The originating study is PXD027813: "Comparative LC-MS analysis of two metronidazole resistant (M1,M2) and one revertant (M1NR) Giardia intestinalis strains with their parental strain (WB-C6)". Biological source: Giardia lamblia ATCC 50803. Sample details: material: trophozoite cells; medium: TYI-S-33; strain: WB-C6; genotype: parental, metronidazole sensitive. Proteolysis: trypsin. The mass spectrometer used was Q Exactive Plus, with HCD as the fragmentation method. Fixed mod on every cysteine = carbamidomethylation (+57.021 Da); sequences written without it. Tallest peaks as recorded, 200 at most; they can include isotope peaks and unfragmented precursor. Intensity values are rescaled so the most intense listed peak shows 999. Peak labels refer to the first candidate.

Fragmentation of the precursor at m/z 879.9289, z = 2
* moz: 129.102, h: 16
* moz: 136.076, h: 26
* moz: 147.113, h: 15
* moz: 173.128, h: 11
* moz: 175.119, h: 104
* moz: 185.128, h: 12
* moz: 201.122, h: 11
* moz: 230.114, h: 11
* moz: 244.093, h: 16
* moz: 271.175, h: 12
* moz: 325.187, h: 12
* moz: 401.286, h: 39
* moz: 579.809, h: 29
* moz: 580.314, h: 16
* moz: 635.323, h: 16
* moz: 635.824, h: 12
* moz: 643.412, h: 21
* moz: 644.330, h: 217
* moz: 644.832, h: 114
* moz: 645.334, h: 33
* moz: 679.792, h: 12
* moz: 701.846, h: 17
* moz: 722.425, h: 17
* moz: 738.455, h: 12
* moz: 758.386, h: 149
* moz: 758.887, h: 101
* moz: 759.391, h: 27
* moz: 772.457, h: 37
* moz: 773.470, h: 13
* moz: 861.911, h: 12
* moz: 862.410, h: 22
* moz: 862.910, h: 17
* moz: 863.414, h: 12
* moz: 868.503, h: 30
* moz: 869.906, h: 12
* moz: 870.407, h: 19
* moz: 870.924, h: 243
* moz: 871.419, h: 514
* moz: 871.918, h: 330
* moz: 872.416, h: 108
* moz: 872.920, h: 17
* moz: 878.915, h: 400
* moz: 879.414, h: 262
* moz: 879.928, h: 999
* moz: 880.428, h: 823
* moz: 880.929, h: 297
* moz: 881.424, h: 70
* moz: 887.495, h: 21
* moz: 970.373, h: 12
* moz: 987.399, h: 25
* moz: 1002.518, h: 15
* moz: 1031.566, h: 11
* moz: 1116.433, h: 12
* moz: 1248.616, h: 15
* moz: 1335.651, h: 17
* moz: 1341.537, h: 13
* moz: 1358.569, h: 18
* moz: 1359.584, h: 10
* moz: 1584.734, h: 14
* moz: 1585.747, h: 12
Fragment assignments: 175.119 (y1+), 244.093 (b2+), 271.175 (y2-NH3+), 401.286 (y3+), 579.809 (y9++), 580.314 (y9++ isotope), 635.323 (y10-H2O++), 635.824 (y10-H2O++ isotope), 643.412 (y5+), 644.330 (y10++), 644.832 (y10++ isotope), 645.334 (y10++ 2nd isotope), 679.792 (b11++), 701.846 (y11++), 758.386 (y12++), 758.887 (y12++ isotope), 759.391 (y12++ 2nd isotope), 772.457 (y6+), 870.924 (parent-H2O++), 871.419 (parent-NH3++), 871.918 (parent-NH3++ isotope), 872.416 (parent-NH3++ 2nd isotope), 872.920 (parent-NH3++ 3rd isotope), 879.928 (parent++), 880.428 (parent++ isotope), 880.929 (parent++ 2nd isotope), 881.424 (parent++ 3rd isotope), 970.373 (b8-NH3+), 987.399 (b8+), 1002.518 (y8+), 1116.433 (b9+), 1341.537 (b11-NH3+), 1358.569 (b11+), 1359.584 (b11+ isotope), 1584.734 (b13+), 1585.747 (b13+ isotope)
Rank 1: QDIDERDDEIELLR - 99%
Mods: none; Mass error: +0.0 ppm; Explained intensity: 82%; Bond coverage: 9 of 13; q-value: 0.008; Observed mass: 1757.843 Da